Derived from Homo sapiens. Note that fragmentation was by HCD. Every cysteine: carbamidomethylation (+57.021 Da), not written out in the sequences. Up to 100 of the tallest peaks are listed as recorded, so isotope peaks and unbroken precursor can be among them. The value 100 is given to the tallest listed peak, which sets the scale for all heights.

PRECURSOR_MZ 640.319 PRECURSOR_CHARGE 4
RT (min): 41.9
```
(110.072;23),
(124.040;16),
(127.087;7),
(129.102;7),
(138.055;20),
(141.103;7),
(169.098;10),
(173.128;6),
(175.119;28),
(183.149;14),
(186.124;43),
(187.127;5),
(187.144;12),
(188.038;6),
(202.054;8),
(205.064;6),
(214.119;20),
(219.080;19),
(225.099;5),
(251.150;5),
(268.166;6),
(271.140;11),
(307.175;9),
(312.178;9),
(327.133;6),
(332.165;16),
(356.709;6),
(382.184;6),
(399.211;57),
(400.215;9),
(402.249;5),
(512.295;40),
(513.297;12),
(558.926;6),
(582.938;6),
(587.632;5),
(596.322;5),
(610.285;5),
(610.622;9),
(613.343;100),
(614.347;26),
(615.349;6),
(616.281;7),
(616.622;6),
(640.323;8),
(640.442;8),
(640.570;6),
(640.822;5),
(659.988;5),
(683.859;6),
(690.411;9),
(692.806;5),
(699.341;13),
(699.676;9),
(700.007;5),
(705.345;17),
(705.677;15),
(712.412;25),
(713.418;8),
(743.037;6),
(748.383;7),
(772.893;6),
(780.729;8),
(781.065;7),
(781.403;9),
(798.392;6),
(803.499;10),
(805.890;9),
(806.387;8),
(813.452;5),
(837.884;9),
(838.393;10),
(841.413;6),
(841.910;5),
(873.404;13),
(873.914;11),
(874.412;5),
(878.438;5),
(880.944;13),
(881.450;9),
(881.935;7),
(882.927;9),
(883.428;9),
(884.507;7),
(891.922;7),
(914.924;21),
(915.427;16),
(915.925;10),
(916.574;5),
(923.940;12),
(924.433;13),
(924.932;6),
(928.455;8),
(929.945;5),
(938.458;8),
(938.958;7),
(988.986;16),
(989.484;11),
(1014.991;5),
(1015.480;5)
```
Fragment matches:
y(1)	175.119
y(2)	312.178
y(3)	399.211
y(4)	512.295
y(5)	613.343
y(5)^2	307.175
y(6)	712.412
y(6)^2	356.709
y(7)	813.452
y(8)	884.507
y(13)^2	683.859
y(14)^2	748.383
y(17)^2	880.944
y(17)^3	587.632
y(18)^2	938.458
y(19)^2	988.986
y(20)^3	705.345
y(21)^3	743.037
y(22)^3	780.729
b(2)	219.080
b(3)	332.165
b(7)	798.392
b(16)^2	837.884
b(16)^3	558.926
b(17)^2	873.404
b(18)^2	923.940
b(18)^3	616.281
y(3)-NH3	382.184
y(5)-NH3	596.322
y(18)-NH3^2	929.945
b(3)-CH4SO	268.166
b(18)-H2O^2	914.924
b(20)-H2O^2	1014.991
b(20)-NH3^2	1015.480
p^4	640.323
internal SH	225.099
internal LH	251.150
internal PGGD	327.133
Imm-H	110.072
y(3) M+1	400.215
y(4) M+1	513.297
y(5) M+1	614.347
y(5) M+2	615.349
p^4 M+1	640.570
p^4 M+2	640.822
y(20)^3 M+1	705.677
y(6) M+1	713.418
y(22)^3 M+1	781.065
y(22)^3 M+2	781.403
b(16)^2 M+1	838.393
b(17)^2 M+1	873.914
b(17)^2 M+2	874.412
y(17)^2 M+1	881.450
b(18)-H2O^2 M+1	915.427
b(18)-H2O^2 M+2	915.925
y(18)^2 M+1	938.958
y(19)^2 M+1	989.484
Sequence: AM[Oxidation]LLHTDGAHERPGGDATVTISHR
Confidence: very high, 99%
Calculated monoisotopic mass: 2557.2456 Da | Explained intensity: 65% | Bond coverage: 16 of 23 | Protein: Bifunctional methylenetetrahydrofolate dehydrogenase/cyclohydrolase, mitochondrial (MTHFD2, P13995) | Residues: 210-233 | Precursor neutral mass: 2557.247 Da | Stretches of unproven order: A1-M2, G8-H10, R12-D16